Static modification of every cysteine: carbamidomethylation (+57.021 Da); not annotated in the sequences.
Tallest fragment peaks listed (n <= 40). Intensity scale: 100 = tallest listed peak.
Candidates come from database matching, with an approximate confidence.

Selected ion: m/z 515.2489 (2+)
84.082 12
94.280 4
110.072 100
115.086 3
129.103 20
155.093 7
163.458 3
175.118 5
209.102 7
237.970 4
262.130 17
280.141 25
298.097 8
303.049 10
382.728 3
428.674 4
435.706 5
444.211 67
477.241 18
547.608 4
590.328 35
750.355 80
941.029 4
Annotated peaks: 110.072 immonium H; 750.355 y6; 444.211 y7(2+); 590.328 y5; 280.141 b3; 477.241 y4; 262.130 b3-H2O; 298.097 internal HC; 209.102 internal AH; 175.118 y1; 115.086 a2
Candidate sequences:
  AAHCISNTR, 0.99
Monoisotopic mass: 1028.4822 Da
Bond coverage: 5 of 8
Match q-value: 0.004
Specificity: one end was not made by the enzyme
Order not fixed by the main ion series: S6-T8

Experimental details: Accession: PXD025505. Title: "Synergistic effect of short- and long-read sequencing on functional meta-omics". Conditions of this sample: organism: human gut metagenome; material: feces; clinical group: healthy; extract: protein fraction from sequential DNA/RNA/protein extraction, in-gel tryptic digest. Proteolysis was carried out with trypsin. Spectra from Q Exactive HF.